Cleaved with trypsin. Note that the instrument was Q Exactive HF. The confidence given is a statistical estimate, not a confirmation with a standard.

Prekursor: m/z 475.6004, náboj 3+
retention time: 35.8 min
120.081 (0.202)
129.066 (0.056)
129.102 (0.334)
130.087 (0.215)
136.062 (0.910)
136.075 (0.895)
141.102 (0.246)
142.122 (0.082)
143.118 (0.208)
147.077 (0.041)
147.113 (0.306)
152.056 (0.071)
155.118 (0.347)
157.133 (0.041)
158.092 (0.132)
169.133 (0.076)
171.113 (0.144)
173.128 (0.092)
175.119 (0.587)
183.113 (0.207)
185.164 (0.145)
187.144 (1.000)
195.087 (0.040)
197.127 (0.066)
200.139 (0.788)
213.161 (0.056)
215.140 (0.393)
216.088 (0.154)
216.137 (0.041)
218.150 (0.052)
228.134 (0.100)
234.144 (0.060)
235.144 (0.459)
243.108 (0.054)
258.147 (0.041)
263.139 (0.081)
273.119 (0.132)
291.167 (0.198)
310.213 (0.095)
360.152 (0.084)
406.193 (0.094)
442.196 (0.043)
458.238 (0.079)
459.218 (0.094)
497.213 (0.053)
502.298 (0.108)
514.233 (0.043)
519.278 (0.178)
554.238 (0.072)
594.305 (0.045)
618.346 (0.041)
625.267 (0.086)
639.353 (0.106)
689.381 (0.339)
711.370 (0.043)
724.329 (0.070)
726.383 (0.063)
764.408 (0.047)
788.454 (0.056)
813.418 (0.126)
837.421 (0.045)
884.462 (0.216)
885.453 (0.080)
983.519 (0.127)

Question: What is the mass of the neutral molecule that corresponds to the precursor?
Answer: 1423.779 Da, i.e. (m/z − 1.00728) × 3.

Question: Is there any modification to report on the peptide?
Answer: No modifications to list.

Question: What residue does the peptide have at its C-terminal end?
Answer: Residue: lysine (K).

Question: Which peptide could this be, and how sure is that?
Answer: NITLVASSHNQIK (99%)

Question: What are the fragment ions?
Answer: 129.102 y1-H2O, 130.087 y1-NH3, 147.113 y1, 200.139 a2, 228.134 b2, 258.147 int VAS, 502.298 y4, 519.278 b10++, 639.353 y5, 726.383 y6, 813.418 y7, 884.462 y8, 983.519 y9

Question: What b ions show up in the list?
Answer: b2 and b10.

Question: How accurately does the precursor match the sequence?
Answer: The calculated value is m/z 475.6001, and the resulting error is +0.7 ppm.